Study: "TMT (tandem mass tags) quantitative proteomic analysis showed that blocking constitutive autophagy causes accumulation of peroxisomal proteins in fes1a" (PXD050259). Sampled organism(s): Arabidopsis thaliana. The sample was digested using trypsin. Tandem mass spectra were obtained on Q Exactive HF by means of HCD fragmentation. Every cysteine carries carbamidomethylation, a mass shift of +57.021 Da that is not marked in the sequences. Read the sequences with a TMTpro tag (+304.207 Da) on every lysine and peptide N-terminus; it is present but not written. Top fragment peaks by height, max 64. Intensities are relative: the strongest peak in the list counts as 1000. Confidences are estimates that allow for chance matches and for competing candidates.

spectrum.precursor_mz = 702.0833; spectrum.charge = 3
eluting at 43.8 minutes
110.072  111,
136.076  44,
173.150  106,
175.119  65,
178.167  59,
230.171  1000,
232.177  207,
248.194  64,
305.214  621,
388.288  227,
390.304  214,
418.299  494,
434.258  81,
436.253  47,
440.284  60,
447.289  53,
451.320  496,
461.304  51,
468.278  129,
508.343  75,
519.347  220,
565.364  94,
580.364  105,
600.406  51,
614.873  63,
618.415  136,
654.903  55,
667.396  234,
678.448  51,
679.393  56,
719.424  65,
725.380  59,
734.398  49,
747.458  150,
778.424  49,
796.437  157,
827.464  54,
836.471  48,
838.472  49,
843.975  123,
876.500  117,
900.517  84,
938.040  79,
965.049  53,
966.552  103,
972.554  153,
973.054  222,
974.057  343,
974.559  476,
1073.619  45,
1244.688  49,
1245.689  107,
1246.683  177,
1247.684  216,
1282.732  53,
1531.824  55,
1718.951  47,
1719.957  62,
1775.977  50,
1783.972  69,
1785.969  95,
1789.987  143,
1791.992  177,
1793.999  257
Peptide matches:
- LTVEEKESEK (0.99)
Modifications: only the fixed ones
Formula: C74[13C]21H161N15[15N]6O30
Theoretical neutral mass: 2103.2245 Da
Bond coverage: 9 of 9
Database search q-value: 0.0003
Fragment annotation:
ion	m/z
whole tag	305.214
y1	451.320
b1	418.299
y3	667.396
b2	519.347
a1	390.304
y4	796.437
b4	747.458
b3	618.415
y9 2+	843.975
b5	876.500
y2	580.364
b7 2+	719.424
y5 2+	614.873
y6 2+	679.393
b6 2+	654.903
b9 2+	827.464
b3-H2O	600.406
y4-H2O	778.424